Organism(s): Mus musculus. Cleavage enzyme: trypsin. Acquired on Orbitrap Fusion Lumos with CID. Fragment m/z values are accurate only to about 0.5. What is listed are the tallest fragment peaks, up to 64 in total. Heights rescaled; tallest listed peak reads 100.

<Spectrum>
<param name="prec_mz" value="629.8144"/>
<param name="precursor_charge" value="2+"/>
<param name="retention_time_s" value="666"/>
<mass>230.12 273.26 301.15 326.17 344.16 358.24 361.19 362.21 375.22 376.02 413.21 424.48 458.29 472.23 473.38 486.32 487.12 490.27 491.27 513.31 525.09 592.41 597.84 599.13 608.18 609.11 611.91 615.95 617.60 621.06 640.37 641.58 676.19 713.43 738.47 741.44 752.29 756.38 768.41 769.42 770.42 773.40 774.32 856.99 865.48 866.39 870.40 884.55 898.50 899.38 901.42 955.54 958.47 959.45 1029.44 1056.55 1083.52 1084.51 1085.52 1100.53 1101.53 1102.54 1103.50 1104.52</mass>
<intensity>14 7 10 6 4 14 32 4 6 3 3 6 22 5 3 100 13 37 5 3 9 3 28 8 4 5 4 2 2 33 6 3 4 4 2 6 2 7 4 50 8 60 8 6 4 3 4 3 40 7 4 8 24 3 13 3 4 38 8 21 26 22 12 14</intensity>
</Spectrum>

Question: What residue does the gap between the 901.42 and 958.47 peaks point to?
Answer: The two peaks differ by 57.05; this matches glycine (G), residue mass 57.02.

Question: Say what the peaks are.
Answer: 361.19: y3 +GER | 490.27: y4 +E | 773.40: y7 +PGE | 901.42: y8 +Q | 958.47: y9 +G | 301.15: b1 +[TMT6plex]-A | 358.24: b2 +G | 486.32: b3 +Q | 640.37: b5 +PG | 769.42: b6 +E | 898.50: b7 +E | 955.54: b8 +G | 1084.51: b9 +E | 344.16: y3-NH3 | 472.23: y4-H2O | 756.38: y7-NH3 | 273.26: a1 | 458.29: a3 | 741.44: a6 | 1056.55: a9 | 621.06: precursor-H2O^2+ | 362.21: y3 M+1 | 491.27: y4 M+1 | 770.42: b6 M+1 | 774.32: y7 M+1 | 899.38: b7 M+1 | 959.45: y9 M+1 | 1085.52: b9 M+1

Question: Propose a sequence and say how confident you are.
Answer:
* [TMT6plex]-AGQPGEEGER 0.99

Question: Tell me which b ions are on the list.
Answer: b1, b2, b3, b5, b6, b7, b8 and b9.

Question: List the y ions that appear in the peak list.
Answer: y3, y4, y7, y8 and y9.